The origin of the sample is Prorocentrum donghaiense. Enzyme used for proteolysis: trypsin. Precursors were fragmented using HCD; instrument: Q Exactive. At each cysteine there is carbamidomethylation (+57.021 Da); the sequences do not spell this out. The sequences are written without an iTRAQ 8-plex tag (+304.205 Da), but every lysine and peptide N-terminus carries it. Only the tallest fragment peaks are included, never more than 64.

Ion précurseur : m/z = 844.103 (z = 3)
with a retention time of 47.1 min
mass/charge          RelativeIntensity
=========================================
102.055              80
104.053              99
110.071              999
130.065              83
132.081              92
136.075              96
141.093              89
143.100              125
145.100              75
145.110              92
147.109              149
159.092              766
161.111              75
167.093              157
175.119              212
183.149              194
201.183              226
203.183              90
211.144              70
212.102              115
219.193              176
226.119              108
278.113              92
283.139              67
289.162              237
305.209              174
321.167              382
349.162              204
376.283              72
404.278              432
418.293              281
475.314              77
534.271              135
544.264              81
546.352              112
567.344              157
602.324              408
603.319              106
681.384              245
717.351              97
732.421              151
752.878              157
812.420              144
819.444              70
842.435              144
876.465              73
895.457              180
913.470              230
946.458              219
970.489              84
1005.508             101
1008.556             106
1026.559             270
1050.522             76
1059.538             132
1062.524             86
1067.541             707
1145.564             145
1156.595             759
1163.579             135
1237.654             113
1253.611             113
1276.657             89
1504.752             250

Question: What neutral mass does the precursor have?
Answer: 2529.287 Da, where the mass equals 3 times (m/z − 1.00728).

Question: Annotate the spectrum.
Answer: 110.071 (immonium H); 1156.595 (y10); 404.278 (b1); 602.324 (y5); 1026.559 (b6); 1504.752 (y14); 681.384 (b3); 289.162 (y2); 913.470 (b5); 946.458 (y8); 175.119 (y1); 349.162 (int. PGGH); 183.149 (int. LP-CO); 895.457 (b5-H2O); 752.878 (y14++); 567.344 (b2); 812.420 (b4); 1059.538 (y9); 212.102 (int. PGG); 1237.654 (b9); 1008.556 (b6-H2O); 104.053 (immonium M); 717.351 (y6); 136.075 (immonium Y); 278.113 (int. YN); 102.055 (immonium E); 376.283 (a1); 211.144 (int. LP)

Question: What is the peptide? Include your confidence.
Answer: VYNMTLPGGHPLTQDALENR (0.99)

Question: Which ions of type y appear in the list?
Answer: y1, y2, y5, y6, y8, y9, y10 and y14.

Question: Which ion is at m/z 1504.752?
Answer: Peak m/z 1504.752 -> y14: the last 14 residues (PGGHPLTQDALENR), charge 1+.

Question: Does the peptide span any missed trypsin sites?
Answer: No missed sites.

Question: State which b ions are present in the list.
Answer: b1, b2, b3, b4, b5, b6 and b9.